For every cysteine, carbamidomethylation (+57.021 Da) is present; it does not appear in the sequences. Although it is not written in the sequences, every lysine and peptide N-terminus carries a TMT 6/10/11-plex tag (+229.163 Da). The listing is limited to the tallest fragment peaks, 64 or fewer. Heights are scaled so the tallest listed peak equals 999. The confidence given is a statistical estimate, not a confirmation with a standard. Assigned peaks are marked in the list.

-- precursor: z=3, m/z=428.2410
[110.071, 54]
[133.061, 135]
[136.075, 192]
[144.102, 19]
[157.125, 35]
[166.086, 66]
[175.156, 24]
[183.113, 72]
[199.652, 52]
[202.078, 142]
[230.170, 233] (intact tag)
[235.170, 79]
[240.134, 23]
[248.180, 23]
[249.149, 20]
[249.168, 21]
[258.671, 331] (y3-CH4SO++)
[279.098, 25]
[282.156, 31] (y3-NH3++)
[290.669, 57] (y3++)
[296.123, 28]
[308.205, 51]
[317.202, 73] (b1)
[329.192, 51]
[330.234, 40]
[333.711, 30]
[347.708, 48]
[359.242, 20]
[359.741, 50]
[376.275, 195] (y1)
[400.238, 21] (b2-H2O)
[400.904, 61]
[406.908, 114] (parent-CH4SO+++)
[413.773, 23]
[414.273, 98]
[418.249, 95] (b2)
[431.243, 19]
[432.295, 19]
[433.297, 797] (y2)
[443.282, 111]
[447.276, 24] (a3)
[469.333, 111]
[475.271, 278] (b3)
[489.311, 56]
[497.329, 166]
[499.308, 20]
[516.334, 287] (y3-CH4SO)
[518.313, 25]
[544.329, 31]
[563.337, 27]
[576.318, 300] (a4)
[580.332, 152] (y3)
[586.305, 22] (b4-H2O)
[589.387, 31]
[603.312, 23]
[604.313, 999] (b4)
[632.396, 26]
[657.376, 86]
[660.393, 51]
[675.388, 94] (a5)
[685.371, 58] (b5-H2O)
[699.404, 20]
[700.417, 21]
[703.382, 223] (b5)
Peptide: STGEVM[Oxidation]GK, near certain
Modified residues: oxidation on M6; Calculated monoisotopic mass: 1281.7004 Da; Share of listed intensity explained: 65%; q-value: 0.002

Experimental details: The sample comes from Chryseobacterium sp. P567. The sample: strain: WX1; material: cells; time: 24 h; medium: doxycycline degradation medium. Digestion was done with trypsin. Instrument = Orbitrap Exploris 480; fragmentation = HCD.